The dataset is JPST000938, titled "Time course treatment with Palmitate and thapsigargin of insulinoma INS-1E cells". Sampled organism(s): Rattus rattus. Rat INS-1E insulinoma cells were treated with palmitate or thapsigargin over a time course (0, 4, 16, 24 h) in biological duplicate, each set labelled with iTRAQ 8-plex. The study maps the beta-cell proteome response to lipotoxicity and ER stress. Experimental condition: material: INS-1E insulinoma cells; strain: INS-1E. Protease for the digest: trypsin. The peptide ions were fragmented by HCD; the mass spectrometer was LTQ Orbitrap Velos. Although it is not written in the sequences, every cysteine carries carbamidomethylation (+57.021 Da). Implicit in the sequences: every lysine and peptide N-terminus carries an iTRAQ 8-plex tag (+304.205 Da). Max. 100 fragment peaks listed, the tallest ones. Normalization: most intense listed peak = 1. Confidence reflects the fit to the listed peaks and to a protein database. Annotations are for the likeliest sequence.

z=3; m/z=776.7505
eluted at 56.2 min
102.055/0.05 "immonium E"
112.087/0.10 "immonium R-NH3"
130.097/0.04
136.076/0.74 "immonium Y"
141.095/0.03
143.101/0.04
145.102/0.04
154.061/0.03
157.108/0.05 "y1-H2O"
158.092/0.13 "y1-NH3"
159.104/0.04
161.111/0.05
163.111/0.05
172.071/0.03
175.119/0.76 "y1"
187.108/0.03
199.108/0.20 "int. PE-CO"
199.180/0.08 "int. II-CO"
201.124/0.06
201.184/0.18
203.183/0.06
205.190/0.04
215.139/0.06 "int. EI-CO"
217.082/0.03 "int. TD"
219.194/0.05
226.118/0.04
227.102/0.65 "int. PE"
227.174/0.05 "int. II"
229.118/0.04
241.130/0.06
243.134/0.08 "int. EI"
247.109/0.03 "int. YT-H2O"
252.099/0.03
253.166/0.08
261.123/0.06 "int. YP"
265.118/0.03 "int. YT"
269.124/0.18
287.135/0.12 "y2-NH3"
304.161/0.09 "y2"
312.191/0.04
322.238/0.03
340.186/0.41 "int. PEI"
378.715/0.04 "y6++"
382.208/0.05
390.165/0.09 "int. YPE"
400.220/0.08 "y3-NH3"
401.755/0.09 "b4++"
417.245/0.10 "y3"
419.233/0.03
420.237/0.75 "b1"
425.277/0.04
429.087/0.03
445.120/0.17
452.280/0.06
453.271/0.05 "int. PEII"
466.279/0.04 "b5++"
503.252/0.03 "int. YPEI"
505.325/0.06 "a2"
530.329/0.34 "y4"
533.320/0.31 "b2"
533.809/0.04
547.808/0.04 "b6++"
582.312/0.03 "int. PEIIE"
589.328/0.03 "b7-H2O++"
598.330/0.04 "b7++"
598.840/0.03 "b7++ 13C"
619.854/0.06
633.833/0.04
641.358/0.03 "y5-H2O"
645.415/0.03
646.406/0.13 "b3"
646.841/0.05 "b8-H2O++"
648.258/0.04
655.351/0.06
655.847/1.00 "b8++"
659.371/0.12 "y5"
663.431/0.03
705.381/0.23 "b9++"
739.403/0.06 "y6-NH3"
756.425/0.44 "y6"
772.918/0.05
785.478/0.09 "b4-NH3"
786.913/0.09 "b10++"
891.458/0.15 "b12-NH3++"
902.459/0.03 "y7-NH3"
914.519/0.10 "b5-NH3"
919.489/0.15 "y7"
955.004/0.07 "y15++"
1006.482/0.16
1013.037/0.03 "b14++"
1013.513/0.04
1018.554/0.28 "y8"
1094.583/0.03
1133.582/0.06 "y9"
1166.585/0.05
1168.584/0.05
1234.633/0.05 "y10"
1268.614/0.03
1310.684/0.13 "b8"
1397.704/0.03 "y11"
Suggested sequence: DIIREYTDVYPEIIER - 0.99
Modified residues: only the fixed ones
Calculated mass: 2327.2316 Da
Mass error: -0.8 ppm
Bond coverage: 15 of 15
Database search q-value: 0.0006
Source protein: Melanoma-associated antigen D1 (Maged1, Q9ES73)
Protein positions: 497-512
Measured neutral mass: 2327.230 Da